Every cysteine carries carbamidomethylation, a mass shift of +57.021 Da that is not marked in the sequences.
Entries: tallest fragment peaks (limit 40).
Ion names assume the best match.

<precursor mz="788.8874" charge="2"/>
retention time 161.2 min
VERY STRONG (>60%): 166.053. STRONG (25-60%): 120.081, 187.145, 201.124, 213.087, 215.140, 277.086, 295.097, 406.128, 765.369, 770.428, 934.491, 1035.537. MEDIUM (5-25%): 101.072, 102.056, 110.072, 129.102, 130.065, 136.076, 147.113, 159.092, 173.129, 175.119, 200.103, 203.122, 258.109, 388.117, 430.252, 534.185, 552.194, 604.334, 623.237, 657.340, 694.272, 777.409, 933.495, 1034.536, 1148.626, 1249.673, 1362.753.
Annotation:
| m/z | ion |
|---|---|
| 166.053 | y1+ |
| 277.086 | y2-H2O+ |
| 406.128 | y3-H2O+ |
| 770.428 | b8+ |
| 295.097 | y2+ |
| 657.340 | b7+ |
| 203.122 | a2+ |
| 552.194 | y4+ |
| 694.272 | y6+ |
| 101.072 | immonium Q |
| 623.237 | y5+ |
| 102.056 | immonium E |
| 534.185 | y4-H2O+ |
Proposed sequence: MVGGIAQIIAAQEEM[Oxidation]
Certainty: high, 99%
Formula: C66H113N17O23S2; Calculated mass: 1575.7637 Da; Intensity explained: 40%; Bonds covered: 7 of 14; Precursor neutral mass: 1575.760 Da; Order taken from the database: M1-Q7, Q12-E13

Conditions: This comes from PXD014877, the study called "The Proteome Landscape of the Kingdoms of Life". Sample conditions: organism: Gallus gallus; fraction: high-pH fraction 7. Digestion of the proteins employed trypsin. Instrument used: Q Exactive. Fragmentation used: HCD.